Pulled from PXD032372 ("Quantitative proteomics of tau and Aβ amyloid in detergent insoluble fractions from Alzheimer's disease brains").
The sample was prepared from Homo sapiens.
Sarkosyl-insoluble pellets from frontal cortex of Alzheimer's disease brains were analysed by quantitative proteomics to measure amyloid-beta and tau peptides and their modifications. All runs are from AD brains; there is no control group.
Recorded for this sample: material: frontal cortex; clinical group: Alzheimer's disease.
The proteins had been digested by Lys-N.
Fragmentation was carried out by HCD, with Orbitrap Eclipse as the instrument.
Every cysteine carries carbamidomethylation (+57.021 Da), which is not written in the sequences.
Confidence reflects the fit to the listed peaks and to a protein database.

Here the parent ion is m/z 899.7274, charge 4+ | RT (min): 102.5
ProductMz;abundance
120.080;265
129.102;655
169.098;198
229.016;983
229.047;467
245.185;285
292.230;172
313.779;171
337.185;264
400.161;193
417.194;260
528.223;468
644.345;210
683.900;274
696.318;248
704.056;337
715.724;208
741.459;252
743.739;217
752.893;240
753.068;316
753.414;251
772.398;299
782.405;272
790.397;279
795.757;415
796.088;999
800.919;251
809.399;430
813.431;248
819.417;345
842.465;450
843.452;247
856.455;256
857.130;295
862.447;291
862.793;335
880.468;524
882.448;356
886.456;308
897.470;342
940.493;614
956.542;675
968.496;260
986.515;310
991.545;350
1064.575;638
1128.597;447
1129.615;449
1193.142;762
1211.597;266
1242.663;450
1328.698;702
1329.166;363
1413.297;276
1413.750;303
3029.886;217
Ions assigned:
245.185	y2
772.398	y7
843.452	y8
940.493	y9
683.900	b12++
956.542	b17++
1064.575	b19++
1128.597	b20++
1193.142	b21++
795.757	b21+++
1242.663	b22++
862.447	b23+++
1328.698	b24++
991.545	b18-NH3++
337.185	APAP internal
528.223	PAACQ internal
120.080	imm. F
796.088	b21+++ isotope
Leading candidate: KSRAELVGQLQRLGFDISEQEVTAPAPAACQIL
Probability correct: 90%
Formula: C156H259N45O50S | Theoretical neutral mass: 3594.8828 Da | Backbone bonds with an ion: 11 of 32 | Protein: Phospholysine phosphohistidine inorganic pyrophosphate phosphatase (LHPP, Q9H008) | Protein's organism: Homo sapiens | Neutral mass: 3594.880 Da